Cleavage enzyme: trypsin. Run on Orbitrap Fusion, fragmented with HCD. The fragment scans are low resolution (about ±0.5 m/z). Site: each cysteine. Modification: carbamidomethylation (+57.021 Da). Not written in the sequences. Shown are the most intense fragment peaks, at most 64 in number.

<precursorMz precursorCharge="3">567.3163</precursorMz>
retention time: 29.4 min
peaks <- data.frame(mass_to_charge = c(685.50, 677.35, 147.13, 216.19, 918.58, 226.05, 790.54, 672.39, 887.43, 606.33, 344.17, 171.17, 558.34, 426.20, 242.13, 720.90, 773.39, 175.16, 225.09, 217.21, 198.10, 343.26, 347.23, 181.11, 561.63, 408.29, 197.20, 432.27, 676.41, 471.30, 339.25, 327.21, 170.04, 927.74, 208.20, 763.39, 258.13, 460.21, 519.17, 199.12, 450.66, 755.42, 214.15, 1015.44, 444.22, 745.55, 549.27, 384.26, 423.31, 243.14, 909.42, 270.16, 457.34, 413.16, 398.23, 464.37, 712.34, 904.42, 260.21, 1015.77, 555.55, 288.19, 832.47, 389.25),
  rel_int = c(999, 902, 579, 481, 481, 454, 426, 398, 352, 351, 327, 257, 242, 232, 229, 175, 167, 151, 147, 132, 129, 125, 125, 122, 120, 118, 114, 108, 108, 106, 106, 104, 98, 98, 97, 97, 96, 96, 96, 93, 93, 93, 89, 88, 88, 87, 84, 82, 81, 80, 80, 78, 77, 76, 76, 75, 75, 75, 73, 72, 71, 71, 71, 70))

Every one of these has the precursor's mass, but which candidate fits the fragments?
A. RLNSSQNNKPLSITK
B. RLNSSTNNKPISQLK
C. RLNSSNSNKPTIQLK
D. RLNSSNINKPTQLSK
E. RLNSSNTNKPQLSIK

Answer: E, RLNSSNTNKPQLSIK. b and y ion matches: 11 for A, 15 for B, 8 for C, 10 for D and 19 for E.

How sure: firm
Peaks accounted for: 147.13 [y1], 242.13 [a2 or y2-18], 260.21 [y2], 270.16 [b2], 343.26 [y6^2+], 347.23 [y3], 384.26 [b3], 398.23 [y7-18^2+], 444.22 [b8^2+], 460.21 [y4], 464.37 [y8^2+], 471.30 [b4], 558.34 [b5], 561.63 [prec-18^3+], 606.33 [y11-18^2+], 672.39 [b6], 677.35 [b12^2+], 685.50 [y6], 720.90 [b13^2+], 755.42 [b7-18], 773.39 [b7], 887.43 [b8], 1015.44 [b9]